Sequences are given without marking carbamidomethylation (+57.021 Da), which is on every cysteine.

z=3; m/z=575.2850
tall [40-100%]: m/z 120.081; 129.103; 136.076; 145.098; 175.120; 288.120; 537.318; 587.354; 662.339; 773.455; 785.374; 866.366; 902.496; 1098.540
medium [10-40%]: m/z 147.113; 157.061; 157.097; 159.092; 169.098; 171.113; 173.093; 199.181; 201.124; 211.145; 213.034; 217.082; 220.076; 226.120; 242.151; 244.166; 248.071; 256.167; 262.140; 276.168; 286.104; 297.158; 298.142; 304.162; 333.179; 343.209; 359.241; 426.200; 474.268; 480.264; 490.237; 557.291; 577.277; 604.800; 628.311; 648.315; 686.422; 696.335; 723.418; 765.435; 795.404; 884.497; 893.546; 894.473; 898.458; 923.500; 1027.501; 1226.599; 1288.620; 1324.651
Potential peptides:
#1 TADLPQAELHAAMAER - very high
Modified residues: none; Molecular formula: C72H118N22O25S; Precursor mass error: -1.6 ppm; Explained intensity: 26%; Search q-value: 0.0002; Taxon: Streptomyces rimosus; Measured neutral mass: 1722.833 Da; Stretches of unproven order: T1-A2, L4-P5, A12-A14
Fragment assignments:
* 145.098 = a2
* 173.093 = b2
* 175.120 = y1
* 288.120 = b3
* 297.158 = int. PQA
* 304.162 = y2
* 426.200 = int. PQAE
* 577.277 = y5
* 604.800 = y11-18(2+)
* 648.315 = y6
* 785.374 = y7
* 898.458 = y8
* 1027.501 = y9
* 1098.540 = y10
* 1226.599 = y11

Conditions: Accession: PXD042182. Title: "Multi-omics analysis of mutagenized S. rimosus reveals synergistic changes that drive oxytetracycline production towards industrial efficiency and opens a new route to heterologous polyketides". The sample under study is from Streptomyces rimosus subsp. rimosus. The sample: material: cells. Enzyme: trypsin. The data come from Q Exactive HF. These are deconvoluted peaks, so an ion of higher charge, the precursor included, can appear at its 1+ m/z.